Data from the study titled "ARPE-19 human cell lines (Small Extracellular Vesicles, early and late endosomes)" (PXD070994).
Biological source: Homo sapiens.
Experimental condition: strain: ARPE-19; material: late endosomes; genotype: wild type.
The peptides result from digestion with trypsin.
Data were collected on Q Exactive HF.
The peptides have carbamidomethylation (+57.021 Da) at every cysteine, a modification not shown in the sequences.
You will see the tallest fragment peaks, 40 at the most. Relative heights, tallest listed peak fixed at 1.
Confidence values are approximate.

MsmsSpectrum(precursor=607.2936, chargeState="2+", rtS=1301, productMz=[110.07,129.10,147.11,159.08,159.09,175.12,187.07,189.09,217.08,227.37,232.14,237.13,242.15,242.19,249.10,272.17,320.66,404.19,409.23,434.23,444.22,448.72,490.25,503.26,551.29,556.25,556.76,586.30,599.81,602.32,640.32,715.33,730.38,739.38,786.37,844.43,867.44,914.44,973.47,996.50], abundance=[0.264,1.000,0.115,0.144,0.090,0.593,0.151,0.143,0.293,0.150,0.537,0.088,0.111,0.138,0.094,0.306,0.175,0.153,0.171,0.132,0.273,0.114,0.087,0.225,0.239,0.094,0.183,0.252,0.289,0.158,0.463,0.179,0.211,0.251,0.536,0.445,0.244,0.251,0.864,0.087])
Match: DALQAEGQEPR - high, 99%
Mods: none; Share of listed intensity explained: 25%; Backbone bonds with an ion: 7 of 10; Protein: Phospholipid-transporting ATPase ABCA3 (ABCA3, Q99758); Order not shown by the fragments: D1-A2, G7-E9
Fragment ions: 159.08: a(2); 175.12: y(1); 187.07: b(2); 272.17: y(2); 448.72: y(8)-H2O(2+); 586.30: y(5); 715.33: y(6); 786.37: y(7); 914.44: y(8)